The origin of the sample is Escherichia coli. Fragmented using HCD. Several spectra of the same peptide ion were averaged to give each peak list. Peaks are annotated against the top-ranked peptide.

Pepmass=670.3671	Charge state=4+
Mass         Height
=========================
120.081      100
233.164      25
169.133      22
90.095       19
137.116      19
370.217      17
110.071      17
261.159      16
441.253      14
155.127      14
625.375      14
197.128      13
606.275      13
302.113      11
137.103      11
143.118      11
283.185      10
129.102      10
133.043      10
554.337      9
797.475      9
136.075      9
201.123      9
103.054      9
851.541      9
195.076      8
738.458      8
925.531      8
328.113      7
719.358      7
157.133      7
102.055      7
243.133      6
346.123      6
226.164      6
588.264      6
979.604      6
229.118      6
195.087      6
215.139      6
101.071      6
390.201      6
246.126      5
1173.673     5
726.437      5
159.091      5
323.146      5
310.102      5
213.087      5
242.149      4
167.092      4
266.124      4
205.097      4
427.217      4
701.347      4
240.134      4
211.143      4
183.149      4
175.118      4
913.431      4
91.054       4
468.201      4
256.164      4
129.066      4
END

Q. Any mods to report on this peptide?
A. Yes. Modification list: carbamidomethylation on C12 and a heavy SILAC label on K25.

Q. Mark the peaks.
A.
101.071  imm(Q)
102.055  imm(E)
110.071  imm(H)
120.081  imm(F)
129.066  internal GA
133.043  imm(C(cam))
137.116  y1-H2O
155.127  y1
167.092  internal GH-CO
169.133  internal PV-CO
183.149  internal IP-CO
195.087  internal GH
197.128  internal PV
201.123  internal DI-CO
205.097  internal FG
211.143  internal IP
215.139  internal LE-CO
226.164  y2
229.118  internal DI
233.164  a2
242.149  internal QL
243.133  internal LE
256.164  internal ALA
261.159  b2
266.124  internal HQ
283.185  y3
323.146  internal GHQ
328.113  internal ETD-H2O
346.123  internal ETD
370.217  y4
390.201  b3
427.217  internal TDIP
441.253  y5
468.201  internal C[Carbamidomethyl]LGH
554.337  y6
588.264  b5-H2O
606.275  b5
625.375  y7
701.347  b6-H2O
719.358  b6
738.458  y8
851.541  y9
979.604  y10
1173.673  y12

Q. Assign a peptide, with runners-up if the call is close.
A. FLETDIPVFGIC[Carbamidomethyl]LGHQLLALASGAK[Label:13C(6)15N(2)] (firm)

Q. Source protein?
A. Carbamoyl phosphate synthase small chain (carA, P0A6F1), residues 258 to 282.

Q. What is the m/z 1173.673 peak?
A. m/z 1173.673 is assigned as y12, that is, the last 12 residues (GHQLLALASGAK), charge 1+.

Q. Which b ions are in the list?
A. b2, b3, b5 and b6.

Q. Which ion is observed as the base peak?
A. The identity of the m/z 120.081 peak is imm(F): the immonium ion of phenylalanine.